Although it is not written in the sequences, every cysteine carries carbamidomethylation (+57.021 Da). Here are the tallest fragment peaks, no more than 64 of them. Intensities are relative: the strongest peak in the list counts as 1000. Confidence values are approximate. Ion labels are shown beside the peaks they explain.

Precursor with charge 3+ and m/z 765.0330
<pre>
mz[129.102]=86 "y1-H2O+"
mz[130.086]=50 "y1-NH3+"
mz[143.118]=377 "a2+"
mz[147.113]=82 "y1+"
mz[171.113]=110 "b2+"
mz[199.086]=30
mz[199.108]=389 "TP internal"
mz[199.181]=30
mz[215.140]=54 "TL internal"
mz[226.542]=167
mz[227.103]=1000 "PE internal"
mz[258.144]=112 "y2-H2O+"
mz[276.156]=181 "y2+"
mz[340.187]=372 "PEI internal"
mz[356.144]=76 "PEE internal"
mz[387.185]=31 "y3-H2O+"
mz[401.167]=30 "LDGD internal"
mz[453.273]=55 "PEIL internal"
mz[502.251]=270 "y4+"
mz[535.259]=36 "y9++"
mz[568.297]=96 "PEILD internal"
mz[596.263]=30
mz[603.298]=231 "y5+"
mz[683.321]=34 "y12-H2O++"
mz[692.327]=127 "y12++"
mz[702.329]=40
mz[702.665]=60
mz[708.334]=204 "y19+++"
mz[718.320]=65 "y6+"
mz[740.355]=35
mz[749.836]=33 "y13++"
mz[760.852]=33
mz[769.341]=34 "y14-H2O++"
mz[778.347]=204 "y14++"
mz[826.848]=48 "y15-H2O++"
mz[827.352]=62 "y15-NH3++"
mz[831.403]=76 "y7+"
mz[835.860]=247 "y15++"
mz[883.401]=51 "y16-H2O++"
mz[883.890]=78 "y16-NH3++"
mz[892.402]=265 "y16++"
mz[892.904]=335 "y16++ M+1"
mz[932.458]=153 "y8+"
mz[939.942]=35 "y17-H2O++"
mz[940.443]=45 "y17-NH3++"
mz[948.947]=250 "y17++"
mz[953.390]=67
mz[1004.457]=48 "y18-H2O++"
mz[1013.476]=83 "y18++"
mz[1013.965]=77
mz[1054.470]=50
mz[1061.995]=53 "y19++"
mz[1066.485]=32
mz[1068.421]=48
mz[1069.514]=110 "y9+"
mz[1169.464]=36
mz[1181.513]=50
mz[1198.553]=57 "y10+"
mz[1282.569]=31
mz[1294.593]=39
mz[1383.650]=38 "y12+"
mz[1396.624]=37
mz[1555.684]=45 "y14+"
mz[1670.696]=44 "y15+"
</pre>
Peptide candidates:
#1 AVPEILDGDGQEHTLDTPEEK [almost certain]
Modified residues: none
Molecular formula: C97H153N25O39
Error: +0.6 ppm

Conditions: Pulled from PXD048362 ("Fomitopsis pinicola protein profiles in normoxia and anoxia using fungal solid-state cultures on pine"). In terms of species, the sample is from Fomitopsis pinicola. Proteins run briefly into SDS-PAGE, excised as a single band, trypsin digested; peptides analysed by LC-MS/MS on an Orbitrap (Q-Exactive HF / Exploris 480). Protease used: trypsin. MS used: Orbitrap Exploris 480.